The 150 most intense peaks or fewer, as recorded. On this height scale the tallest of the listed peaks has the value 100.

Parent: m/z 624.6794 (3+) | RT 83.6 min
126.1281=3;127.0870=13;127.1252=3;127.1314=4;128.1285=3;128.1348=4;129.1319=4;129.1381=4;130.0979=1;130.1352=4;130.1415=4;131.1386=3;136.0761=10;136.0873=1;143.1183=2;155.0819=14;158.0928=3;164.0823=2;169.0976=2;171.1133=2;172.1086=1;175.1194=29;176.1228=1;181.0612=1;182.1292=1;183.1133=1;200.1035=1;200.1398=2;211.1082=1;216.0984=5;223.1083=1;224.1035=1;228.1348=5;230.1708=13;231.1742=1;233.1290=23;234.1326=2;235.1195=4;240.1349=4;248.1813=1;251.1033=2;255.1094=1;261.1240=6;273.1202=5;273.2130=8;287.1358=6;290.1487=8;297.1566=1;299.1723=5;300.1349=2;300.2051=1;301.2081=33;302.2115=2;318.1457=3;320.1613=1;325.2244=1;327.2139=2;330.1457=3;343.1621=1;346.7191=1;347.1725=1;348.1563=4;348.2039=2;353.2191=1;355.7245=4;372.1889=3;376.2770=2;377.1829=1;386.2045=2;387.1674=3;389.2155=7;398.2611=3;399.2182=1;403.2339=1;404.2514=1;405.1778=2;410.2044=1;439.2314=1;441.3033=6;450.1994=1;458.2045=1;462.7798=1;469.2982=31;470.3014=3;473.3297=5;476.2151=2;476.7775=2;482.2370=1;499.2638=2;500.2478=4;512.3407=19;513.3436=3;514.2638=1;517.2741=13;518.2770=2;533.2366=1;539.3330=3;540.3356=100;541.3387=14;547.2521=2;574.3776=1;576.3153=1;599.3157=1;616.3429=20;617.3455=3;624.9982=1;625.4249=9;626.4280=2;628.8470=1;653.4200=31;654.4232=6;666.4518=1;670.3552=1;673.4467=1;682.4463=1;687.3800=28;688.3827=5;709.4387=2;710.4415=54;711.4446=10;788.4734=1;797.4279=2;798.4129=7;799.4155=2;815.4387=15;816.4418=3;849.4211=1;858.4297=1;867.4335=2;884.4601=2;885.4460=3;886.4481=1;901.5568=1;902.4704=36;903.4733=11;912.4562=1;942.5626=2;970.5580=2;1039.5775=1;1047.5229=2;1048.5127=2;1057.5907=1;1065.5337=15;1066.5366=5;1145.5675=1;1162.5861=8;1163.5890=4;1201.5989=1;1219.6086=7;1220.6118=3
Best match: (tmt)-APAAIGPYSQAVQVDR - 99%
Chemical formula: C80[13C]4H135N22[15N]O25
Intensity explained: 92%
Cleavages seen: 15 of 15
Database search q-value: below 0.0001
Organism: Mus musculus
Residues whose order the peaks leave open: none
Annotation: b4 (540.3356) | b6 (710.4415) | y8 (902.4704) | b1 (301.2081) | b3 (469.2982) | b5 (653.4200) | y1 (175.1194) | y6 (687.3800) | int PY-28 (233.1290) | y5 (616.3429) | a4 (512.3407) | y9 (1065.5337) | y7 (815.4387) | b4 M+1 (541.3387) | int GP (155.0819) | y4 (517.2741) | whole tag (230.1708) | int GP-28 (127.0870) | y8 M+1 (903.4733) | b6 M+1 (711.4446) | immonium Y (136.0761) | a5 (625.4249) | y10 (1162.5861) | a1 (273.2130) | y2 (290.1487) | y11 (1219.6086) | y3 (389.2155) | y7-17 (798.4129) | b5 M+1 (654.4232) | int SQA (287.1358) | a3 (441.3033) | int PY (261.1240) | int SQ (216.0984) | y6 M+1 (688.3827) | int QAV (299.1723) | y9 M+1 (1066.5366) | int VQ (228.1348) | y2-17 (273.1202) | y4-17 (500.2478) | reporter ion (129.1319) | reporter ion (128.1348) | reporter ion (127.1314) | reporter ion (130.1352) | int PAA (240.1349) | reporter ion (130.1415) | int PYS (348.1563) | reporter ion (129.1381) | y10 M+1 (1163.5890) | reporter ion (131.1386) | y5 M+1 (617.3455) | int GPY (318.1457) | b3 M+1 (470.3014) | reporter ion (127.1252) | reporter ion (128.1285) | int PYS-18 (330.1457) | y7 M+1 (816.4418) | b2 (398.2611) | y1-17 (158.0928) | y11 M+1 (1220.6118) | y3-17 (372.1889) | y8-17 (885.4460) | reporter ion (126.1281) | a4 M+1 (513.3436) | y8-18 (884.4601) | y4-18 (499.2638) | int PA (169.0976) | int GPYS (405.1778) | int YS (251.1033) | a8 (942.5626) | b1 M+1 (302.2115) | int IG (171.1133) | int VQ-28 (200.1398) | y9-18 (1047.5229) | y9-17 (1048.5127) | y7-18 (797.4279) | int PYSQ (476.2151) | int SQAV (386.2045) | y4 M+1 (518.2770) | int PY-28 M+1 (234.1326) | a5 M+1 (626.4280) | b8 (970.5580) | y7-17 M+1 (799.4155) | int IG-28 (143.1183) | int PYSQA (547.2521) | y7-18^2+ (399.2182) | int QA (200.1035) | int YSQA (450.1994) | y1 M+1 (176.1228) | a6 (682.4463) | y6-17 (670.3552) | int QA-28 (172.1086) | int QVD (343.1621) | y10-17 (1145.5675) | b9-18 (1039.5775) | y11-18 (1201.5989) | b9 (1057.5907) | int PAAI (353.2191) | whole tag M+1 (231.1742) | int YS-28 (223.1083) | y5-17 (599.3157) | y8-17 M+1 (886.4481)

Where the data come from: Sample species: Mus musculus. The proteins had been digested by trypsin. Data acquired on Orbitrap Fusion Lumos.